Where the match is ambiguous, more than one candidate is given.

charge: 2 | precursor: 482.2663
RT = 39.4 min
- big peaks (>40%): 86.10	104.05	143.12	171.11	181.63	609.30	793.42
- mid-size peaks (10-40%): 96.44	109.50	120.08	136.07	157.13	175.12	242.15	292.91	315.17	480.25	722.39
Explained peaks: 175.12 y(1)+; 480.25 y(4)+; 609.30 y(5)+; 722.39 y(6)+; 793.42 y(7)+; 171.11 b(2)+; 242.15 b(3)+; 143.12 a(2)+; 86.10 imm. L/I; 120.08 imm. F
Putative IDs:
  AVAIESAFR 99%
Monoisotopic mass: 962.5185 Da
Explained intensity: 66%
Bonds covered: 5 of 8
Precursor neutral mass: 962.518 Da

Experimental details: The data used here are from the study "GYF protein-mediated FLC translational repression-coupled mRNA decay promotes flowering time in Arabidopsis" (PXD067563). The biological source of the sample is Arabidopsis thaliana. Sample details: material: seedlings; time: 1 week old; genotype: gyf-1 complemented with pGYF1-GYF1-GFP; treatment: GFP-Trap pull-down; extract: GFP-Trap immunoprecipitate, on-bead digest. The digest was prepared with trypsin. Run on Orbitrap Eclipse, fragmented with HCD.